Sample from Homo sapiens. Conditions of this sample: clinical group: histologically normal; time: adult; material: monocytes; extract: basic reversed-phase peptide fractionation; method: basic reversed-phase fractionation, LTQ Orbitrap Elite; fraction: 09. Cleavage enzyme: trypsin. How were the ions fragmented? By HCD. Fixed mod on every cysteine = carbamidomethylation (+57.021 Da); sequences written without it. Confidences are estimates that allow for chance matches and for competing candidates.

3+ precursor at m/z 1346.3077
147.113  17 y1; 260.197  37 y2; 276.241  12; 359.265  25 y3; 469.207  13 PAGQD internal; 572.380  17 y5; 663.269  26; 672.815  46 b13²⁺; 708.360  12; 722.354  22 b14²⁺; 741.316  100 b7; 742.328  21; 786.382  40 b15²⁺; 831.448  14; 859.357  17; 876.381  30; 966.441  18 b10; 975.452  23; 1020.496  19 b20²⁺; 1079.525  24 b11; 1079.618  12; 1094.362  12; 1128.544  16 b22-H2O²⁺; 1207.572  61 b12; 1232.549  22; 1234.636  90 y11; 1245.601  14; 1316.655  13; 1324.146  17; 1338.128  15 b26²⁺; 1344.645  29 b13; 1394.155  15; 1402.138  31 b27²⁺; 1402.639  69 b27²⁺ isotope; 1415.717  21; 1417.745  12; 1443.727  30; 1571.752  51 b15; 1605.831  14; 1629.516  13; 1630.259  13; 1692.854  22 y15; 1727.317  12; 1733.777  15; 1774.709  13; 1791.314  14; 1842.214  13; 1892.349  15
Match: [-17.0265]-QATADRDPAGLQHVQPAGQDFSASGWQPGTEYDNVVLK (confidence 0.90)
Molecular formula: C176H262N50O60
Calculated mass: 4035.8987 Da
Protein match: Docking protein 2 (DOK2, O60496)
Residues whose order the peaks leave open: Q1-D7, P8-G10, P16-D20, F21-A23, S24-W26, P28-D33, N34-V35